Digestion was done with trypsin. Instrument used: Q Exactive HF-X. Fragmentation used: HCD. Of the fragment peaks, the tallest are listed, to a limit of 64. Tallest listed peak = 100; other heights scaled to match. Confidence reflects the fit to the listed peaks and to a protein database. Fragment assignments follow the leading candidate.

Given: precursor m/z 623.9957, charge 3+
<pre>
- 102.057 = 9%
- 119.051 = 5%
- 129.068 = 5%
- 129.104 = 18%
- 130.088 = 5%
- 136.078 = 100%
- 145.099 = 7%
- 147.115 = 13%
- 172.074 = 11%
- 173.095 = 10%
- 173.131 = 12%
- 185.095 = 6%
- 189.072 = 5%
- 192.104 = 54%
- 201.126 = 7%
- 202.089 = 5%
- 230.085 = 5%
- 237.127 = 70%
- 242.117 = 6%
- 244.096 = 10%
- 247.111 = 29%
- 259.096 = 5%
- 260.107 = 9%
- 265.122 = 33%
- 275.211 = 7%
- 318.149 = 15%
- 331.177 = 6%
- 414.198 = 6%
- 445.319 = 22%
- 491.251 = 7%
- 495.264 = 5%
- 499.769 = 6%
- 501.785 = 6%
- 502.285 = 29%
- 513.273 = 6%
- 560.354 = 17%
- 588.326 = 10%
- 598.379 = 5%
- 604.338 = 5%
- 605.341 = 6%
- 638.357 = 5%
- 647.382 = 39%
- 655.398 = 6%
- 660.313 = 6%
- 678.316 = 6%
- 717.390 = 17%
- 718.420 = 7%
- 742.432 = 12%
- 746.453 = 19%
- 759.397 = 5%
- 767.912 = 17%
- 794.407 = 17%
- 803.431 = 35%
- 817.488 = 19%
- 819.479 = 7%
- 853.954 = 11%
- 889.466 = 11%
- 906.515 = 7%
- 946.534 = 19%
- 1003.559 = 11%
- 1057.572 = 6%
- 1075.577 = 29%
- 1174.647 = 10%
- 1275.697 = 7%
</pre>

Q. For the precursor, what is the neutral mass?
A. 1868.965 Da, from (m/z − 1.00728) × 3.

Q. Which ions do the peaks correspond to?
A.
y1	147.115
y2	275.211
y4	445.319
y5	560.354
y6	647.382
y7	746.453
y8	817.488
y9	946.534
y10	1075.577
y11	1174.647
y12	1275.697
y12++	638.357
y14++	717.390
y15++	767.912
y16++	803.431
y17++	853.954
b2	265.122
y1-H2O	129.104
y1-NH3	130.088
y10-H2O	1057.572
y15-NH3++	759.397
b2-H2O	247.111
b3-H2O	318.149
b7-H2O	678.316
a2	237.127
internal TA-CO	145.099
internal TA	173.095
internal TV-CO	173.131
internal TV	201.126
internal EE	259.096
E immonium	102.057
Y immonium	136.078

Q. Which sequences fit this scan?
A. YTATGTTVEEAVSN[+0.9840]GLKK
Confidence in the match: secure, 99%
Alternatives: none

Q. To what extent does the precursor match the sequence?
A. The computed m/z is 623.9862; the error is therefore +15.2 ppm.

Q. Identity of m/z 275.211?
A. Peak at m/z 275.211, assigned y2: the last 2 residues (KK), charge 1+.